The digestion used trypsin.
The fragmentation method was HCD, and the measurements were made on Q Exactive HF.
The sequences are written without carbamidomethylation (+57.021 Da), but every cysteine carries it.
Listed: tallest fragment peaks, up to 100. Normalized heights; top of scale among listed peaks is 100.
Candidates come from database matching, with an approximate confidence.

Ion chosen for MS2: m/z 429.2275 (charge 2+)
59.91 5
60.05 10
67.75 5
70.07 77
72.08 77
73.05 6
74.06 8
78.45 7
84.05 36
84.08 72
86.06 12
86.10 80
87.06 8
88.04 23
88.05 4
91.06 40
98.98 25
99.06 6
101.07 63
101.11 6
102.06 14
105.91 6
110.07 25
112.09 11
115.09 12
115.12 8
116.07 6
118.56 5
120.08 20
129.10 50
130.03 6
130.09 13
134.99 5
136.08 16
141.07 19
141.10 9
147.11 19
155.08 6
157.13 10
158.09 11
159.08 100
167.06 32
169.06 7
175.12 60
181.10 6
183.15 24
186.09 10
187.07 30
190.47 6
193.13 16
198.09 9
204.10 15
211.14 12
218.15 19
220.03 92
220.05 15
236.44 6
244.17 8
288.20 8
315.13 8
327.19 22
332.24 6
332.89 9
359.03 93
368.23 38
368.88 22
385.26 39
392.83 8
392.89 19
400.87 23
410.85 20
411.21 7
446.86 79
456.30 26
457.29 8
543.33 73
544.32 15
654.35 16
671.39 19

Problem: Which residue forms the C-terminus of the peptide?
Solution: It is arginine (R).

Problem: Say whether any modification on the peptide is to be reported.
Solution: No, none to report.

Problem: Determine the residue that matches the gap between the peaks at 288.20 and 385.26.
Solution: A gap of 97.06 fits proline (P), residue mass 97.05.

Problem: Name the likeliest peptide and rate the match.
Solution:
- DAQSAPLR (99%)

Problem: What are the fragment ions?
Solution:
mz,ion
159.08,a2
86.10,L/I immonium
70.07,P immonium
543.33,y5
101.07,Q immonium
175.12,y1
385.26,y3
368.23,y3-NH3
84.05,Q-NH3 immonium
187.07,b2
456.30,y4
88.04,a1
327.19,y6-H2O 2+
671.39,y6
654.35,y6-NH3
112.09,R-NH3 immonium
158.09,y1-NH3
60.05,S immonium
315.13,b3
288.20,y2
169.06,b2-H2O

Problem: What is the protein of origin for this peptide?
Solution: Beta-lactoglobulin (LGB, P02754, Bos taurus), residues 49 to 56.

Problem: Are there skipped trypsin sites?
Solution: None.